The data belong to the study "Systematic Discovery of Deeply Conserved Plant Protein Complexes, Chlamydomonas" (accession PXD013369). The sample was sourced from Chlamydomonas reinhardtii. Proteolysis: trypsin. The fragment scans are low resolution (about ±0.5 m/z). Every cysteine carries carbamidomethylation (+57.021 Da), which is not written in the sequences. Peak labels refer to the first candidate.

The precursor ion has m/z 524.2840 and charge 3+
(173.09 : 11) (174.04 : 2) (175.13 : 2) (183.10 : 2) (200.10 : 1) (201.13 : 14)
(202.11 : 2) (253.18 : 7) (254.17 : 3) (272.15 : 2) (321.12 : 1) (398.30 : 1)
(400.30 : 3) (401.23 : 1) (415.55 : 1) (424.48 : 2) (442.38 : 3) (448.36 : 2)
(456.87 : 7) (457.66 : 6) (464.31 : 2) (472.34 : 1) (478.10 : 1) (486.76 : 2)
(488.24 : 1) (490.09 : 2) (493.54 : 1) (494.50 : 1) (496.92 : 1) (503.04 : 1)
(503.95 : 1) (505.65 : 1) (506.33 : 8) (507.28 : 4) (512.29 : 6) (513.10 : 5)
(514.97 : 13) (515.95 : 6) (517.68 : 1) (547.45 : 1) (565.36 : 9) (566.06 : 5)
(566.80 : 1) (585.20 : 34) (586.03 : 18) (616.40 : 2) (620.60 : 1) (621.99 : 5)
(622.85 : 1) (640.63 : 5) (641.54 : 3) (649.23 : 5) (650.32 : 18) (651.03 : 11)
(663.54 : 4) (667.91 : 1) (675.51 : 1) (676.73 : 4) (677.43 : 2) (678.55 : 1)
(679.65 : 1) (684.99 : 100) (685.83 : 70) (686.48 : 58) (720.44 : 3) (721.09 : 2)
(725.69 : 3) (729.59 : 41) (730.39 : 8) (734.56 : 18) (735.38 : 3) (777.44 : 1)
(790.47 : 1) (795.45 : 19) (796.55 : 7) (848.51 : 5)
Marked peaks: y10(2+) = 514.97; y11(2+) = 565.36; y12(2+) = 621.99; y13(2+) = 650.32; y15(2+) = 729.59; b2 = 201.13; b3 = 272.15; b5 = 442.38; a2 = 173.09
Candidates:
- LSAGLTTHDGAVTSLK	99%
Formula: C67H115N19O24
Monoisotopic mass: 1569.8362 Da
Error: -3.9 ppm
Explained intensity: 19%
Protein match: Ribosomal RNA-processing protein 40 (CHLRE_07g319900v5, A8I6W9)
Species: Chlamydomonas reinhardtii
Stretches of unproven order: T7-K16